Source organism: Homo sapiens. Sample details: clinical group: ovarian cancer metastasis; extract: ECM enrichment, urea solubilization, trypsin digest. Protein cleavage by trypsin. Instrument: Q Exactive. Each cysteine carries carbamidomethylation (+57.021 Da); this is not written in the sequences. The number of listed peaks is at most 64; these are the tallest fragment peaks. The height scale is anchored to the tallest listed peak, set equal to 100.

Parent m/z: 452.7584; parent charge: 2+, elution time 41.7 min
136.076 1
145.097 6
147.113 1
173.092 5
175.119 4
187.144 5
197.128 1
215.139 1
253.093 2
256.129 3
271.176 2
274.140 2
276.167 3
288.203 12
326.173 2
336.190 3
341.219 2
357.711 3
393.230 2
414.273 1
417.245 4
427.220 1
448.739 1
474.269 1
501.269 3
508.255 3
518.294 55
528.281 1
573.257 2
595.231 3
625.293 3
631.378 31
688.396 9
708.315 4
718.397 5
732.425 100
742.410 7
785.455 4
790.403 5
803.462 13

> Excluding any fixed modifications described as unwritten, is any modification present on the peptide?
Modifications to report: none.

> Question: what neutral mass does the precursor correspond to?
903.502 Da, which is the difference m/z − 1.00728 multiplied by 2.

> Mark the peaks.
a2 = 145.10, b2 = 173.09, y1 = 175.12, internal TI-CO = 187.14, internal TI-H2O = 197.13, internal TI = 215.14, b3-H2O = 256.13, y2-NH3 = 271.18, b3 = 274.14, y2 = 288.20, y6-H2O++ = 357.71, y7-H2O++ = 393.23, y3 = 417.25, y4-NH3 = 501.27, y4 = 518.29, y5 = 631.38, y6 = 732.43, y7-H2O = 785.46, y7 = 803.46

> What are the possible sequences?
TATITEIR
How sure: 99%